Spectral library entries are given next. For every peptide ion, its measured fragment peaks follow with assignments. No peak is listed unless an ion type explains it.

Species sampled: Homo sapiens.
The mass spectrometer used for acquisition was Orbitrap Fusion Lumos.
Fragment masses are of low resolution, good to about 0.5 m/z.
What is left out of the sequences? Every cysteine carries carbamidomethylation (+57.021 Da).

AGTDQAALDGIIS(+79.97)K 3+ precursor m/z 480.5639
> 129.10 91 <b2>
> 147.19 57 <y1>
> 216.13 89 <y2-H3PO4>
> 413.31 36 <y7(2+) or b9-H2O(2+)>
> 607.41 100 <y12-H3PO4(2+)>
> 614.47 66 <y6-H3PO4>
Reliability: near certain

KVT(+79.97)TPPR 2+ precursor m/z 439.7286
> 175.23 4 <y1>
> 200.18 3 <a2>
> 272.16 5 <y2>
> 311.28 6 <b3-H3PO4>
> 390.83 100 <p-H3PO4(2+)>
> 392.23 4 <b3-NH3>
> 412.28 3 <b4-H3PO4>
> 430.56 9 <p-H2O(2+)>
> 553.28 8 <y5-H3PO4>
> 606.37 4 <b6-H3PO4>
> 651.43 8 <y5>
Reliability: very likely
Lower-ranked matches: KVTT(+79.97)PPR [long shot]

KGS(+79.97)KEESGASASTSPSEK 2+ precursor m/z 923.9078
> 129.19 13 <y1-H2O>
> 460.26 14 <y4>
> 547.35 4 <y5>
> 641.38 4 <b6-H3PO4>
> 728.22 6 <b7-H3PO4>
> 729.25 4 <b7-H3PO4 isotope>
> 806.38 6 <y8>
> 810.87 12 <y17-H3PO4(2+)>
> 826.02 35 <b7>
> 826.98 19 <b7 isotope>
> 866.16 22 <b8-NH3>
> 875.16 100 <p-H3PO4(2+)>
> 893.42 5 <y9>
> 1108.58 6 <y12>
> 1109.66 3 <y12 isotope>
Reliability: very likely
Lower-ranked matches: KGSKEES(+79.97)GASASTSPSEK [long shot]